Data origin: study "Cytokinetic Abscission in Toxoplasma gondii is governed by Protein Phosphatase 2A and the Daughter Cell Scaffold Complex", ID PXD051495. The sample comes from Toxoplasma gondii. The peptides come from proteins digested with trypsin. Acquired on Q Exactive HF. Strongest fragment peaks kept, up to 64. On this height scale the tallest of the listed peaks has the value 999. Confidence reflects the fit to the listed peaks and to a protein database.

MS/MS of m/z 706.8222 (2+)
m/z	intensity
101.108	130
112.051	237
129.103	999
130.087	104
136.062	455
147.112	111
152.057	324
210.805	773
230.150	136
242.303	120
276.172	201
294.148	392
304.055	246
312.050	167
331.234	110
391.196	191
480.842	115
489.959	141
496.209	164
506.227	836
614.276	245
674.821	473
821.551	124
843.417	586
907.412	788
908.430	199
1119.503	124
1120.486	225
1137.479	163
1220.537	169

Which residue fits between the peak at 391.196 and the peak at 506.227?
Delta = 115.031; match: aspartate (D) (residue mass 115.027).

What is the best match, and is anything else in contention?
KFDDPSVQSDM[Oxidation]K (firm, 99%)

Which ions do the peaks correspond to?
a1+	101.108
y1-H2O+	129.103
y1-NH3+	130.087
y1+	147.112
y2-CH4SO+	230.150
b2+	276.172
y2+	294.148
b3+	391.196
y4+	496.209
b4+	506.227
int. PSVQSD	614.276
parent-CH4SO++	674.821
y8+	907.412
b10+	1119.503
y10+	1137.479

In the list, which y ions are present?
y1, y2, y4, y8 and y10.

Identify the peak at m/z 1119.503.
mz=1119.503; ion=b10+; description=the first 10 residues (KFDDPSVQSD), charge 1+